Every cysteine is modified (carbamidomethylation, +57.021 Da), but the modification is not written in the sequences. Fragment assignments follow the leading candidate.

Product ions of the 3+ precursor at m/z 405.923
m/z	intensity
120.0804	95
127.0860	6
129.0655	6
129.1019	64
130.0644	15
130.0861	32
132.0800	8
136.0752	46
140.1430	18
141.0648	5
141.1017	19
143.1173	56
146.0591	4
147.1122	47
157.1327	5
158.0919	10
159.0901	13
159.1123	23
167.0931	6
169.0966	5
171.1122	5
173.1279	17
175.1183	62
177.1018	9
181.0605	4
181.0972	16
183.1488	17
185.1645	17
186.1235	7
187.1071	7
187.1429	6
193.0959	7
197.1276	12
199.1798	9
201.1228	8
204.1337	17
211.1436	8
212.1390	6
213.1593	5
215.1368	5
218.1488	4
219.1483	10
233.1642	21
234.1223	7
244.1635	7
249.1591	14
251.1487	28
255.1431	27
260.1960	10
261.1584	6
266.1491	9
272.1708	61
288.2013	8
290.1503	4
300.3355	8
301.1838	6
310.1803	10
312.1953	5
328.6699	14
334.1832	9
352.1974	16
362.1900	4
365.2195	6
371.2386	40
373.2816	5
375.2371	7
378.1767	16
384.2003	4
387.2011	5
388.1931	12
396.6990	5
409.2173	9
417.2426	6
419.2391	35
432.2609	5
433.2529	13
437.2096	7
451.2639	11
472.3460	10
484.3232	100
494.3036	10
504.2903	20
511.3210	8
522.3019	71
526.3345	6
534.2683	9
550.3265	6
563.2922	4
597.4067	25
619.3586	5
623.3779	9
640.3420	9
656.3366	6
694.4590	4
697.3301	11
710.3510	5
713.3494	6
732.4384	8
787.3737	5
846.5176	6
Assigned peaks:
* 175.12 = y1
* 272.17 = y2
* 371.24 = y3
* 186.12 = y3++
* 484.32 = y4
* 597.41 = y5
* 694.46 = y6
* 251.15 = b2
* 352.20 = b3
* 451.26 = b4
* 522.30 = b5
* 619.36 = b6
* 310.18 = b6++
* 732.44 = b7
* 158.09 = y1-NH3
* 255.14 = y2-NH3
* 334.18 = b3-H2O
* 433.25 = b4-H2O
* 504.29 = b5-H2O
* 494.30 = a5
* 409.22 = int(HTVA)
Best match: LHTVAPLLVPR (firm)
Chemical formula: C57H98N16O13; Explained intensity: 35%; Backbone bonds with an ion: 9 of 10; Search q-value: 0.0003

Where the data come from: The sample is from Arabidopsis thaliana. Conditions of this sample: material: anthers; time: flower stage 12-15; extract: immunoprecipitate. The protein sample was treated with trypsin for digestion. For these measurements the instrument was LTQ and fragmentation was done by HCD.